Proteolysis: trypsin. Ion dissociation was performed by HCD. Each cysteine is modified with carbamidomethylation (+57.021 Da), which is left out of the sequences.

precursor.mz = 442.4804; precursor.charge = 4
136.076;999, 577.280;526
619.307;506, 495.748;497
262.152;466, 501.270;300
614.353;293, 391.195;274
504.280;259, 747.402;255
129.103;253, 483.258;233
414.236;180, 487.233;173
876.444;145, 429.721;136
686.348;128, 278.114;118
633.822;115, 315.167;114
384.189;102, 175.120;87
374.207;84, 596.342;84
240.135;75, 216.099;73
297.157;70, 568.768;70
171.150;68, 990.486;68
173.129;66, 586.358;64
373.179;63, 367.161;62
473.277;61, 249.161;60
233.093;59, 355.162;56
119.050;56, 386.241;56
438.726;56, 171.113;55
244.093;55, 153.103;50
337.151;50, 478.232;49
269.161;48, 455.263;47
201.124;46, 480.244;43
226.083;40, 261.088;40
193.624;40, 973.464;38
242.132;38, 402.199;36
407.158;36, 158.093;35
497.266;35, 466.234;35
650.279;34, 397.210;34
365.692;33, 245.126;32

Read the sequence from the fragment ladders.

Precursor: m/z 442.4804; charge: 4+; neutral mass: 1765.892 Da.

Start at 19.018 (water plus a proton) and follow the y series from the C-terminus:
y1 175.120: +156.102 = R
y2 262.152: +87.032 = S
y3 391.195: +129.043 = E
y4 504.280: +113.085 = L/I
y5 619.307: +115.027 = D
y6 747.402: +128.095 = K
y7 876.444: +129.042 = E
y8 990.486: +114.042 = N
From the final y ion to the full peptide (MH+): 776.41 = a gap of unknown composition

The b ladder begins at 1.007 (a proton) and is read from the N-terminus:
b ion 315.167: +314.160 = maybe K + W; order not shown
b ion 414.236: +99.069 = V
b ion 501.270: +87.034 = S
b ion 614.353: +113.083 = L/I

Between the cleavages of b 614.353 and y 990.486, by the precursor mass: 163.07 = Y

Result: {314.160}VSLYNEKDLESR, incomplete where a mass is shown. I and L are not distinguished.

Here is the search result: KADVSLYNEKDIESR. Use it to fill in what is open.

KAD weighs 314.159, for the gap of 314.160.
Its calculated mass is 1765.885 Da, and the precursor gives 1765.892.

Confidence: confident, 99%
What each peak is: [(136.076, "imm Y"), (158.093, "y1-NH3"), (173.129, "internal SL-CO"), (175.120, "y1"), (201.124, "internal SL"), (216.099, "internal NE-CO"), (226.083, "internal NE-H2O"), (242.132, "b5-H2O++"), (244.093, "internal NE"), (245.126, "y2-NH3"), (262.152, "y2"), (278.114, "internal YN"), (297.157, "b3-H2O"), (315.167, "b3"), (365.692, "y6-NH3++"), (374.207, "y6++"), (386.241, "a4"), (391.195, "y3"), (397.210, "b4-NH3"), (407.158, "internal YNE"), (414.236, "b4"), (429.721, "y7-H2O++"), (438.726, "y7++"), (473.277, "a5"), (478.232, "internal SLYN"), (483.258, "b5-H2O"), (487.233, "y8-NH3++"), (495.748, "y8++"), (501.270, "b5"), (504.280, "y4"), (568.768, "y9-NH3++"), (577.280, "y9++"), (586.358, "a6"), (596.342, "b6-H2O"), (614.353, "b6"), (619.307, "y5"), (633.822, "y10++"), (747.402, "y6"), (876.444, "y7"), (973.464, "y8-NH3"), (990.486, "y8")]